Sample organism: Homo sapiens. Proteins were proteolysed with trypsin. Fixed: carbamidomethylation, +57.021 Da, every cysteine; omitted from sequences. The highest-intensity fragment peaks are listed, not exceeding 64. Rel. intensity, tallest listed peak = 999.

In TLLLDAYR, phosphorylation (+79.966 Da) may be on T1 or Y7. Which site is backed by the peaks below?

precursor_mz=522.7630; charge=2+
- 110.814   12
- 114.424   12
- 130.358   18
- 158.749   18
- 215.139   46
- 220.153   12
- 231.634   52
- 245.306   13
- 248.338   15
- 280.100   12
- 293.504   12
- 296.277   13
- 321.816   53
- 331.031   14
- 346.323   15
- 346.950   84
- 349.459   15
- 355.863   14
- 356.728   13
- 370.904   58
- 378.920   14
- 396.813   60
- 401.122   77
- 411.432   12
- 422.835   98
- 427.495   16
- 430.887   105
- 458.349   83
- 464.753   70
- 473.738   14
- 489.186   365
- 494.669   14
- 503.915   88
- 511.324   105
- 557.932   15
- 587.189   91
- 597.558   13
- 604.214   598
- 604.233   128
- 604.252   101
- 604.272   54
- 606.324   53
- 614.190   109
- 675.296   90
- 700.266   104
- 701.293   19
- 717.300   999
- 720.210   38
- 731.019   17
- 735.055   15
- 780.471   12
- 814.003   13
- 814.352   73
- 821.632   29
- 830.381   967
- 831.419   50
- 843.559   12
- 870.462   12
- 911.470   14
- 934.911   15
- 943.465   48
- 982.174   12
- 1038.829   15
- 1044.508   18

The answer is Y7, corresponding to TLLLDAY[+79.9663]R. It is Y7, and not T1, that fits y4 at 604.214, y5 at 717.300 and y6 at 830.381.

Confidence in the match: 0.99
Fragment assignments: 215.139 [b2]; 401.122 [y2-NH3]; 489.186 [y3]; 587.189 [y4-NH3]; 604.214 [y4]; 700.266 [y5-NH3]; 717.300 [y5]; 830.381 [y6]; 943.465 [y7]; 1044.508 [p]